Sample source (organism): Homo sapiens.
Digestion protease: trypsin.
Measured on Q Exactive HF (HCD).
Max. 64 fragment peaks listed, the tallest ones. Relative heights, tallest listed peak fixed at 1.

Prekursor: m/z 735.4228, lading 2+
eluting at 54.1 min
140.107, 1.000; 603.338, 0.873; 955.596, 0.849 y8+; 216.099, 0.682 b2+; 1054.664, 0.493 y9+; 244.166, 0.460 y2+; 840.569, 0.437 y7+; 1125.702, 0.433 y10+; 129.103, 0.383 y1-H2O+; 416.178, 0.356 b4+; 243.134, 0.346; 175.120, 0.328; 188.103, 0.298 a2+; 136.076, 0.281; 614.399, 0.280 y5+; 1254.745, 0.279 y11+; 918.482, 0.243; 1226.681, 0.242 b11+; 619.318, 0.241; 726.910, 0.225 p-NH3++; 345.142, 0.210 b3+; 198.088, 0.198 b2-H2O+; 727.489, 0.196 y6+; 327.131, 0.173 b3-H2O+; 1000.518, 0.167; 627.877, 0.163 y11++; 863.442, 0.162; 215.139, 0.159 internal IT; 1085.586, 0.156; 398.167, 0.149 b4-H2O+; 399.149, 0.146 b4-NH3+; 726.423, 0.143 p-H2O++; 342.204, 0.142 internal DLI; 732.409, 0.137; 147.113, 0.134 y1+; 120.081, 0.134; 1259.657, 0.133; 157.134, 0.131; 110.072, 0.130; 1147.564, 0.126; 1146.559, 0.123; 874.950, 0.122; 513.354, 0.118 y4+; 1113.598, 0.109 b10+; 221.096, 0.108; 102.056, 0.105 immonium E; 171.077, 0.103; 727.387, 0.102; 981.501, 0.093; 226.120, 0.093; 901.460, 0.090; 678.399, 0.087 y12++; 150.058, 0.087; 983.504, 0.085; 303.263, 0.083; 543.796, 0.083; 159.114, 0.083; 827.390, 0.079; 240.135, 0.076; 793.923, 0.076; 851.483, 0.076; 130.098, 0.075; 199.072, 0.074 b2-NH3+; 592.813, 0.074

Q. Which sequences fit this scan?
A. NTEAVDLITRLPK
P(correct): 0.99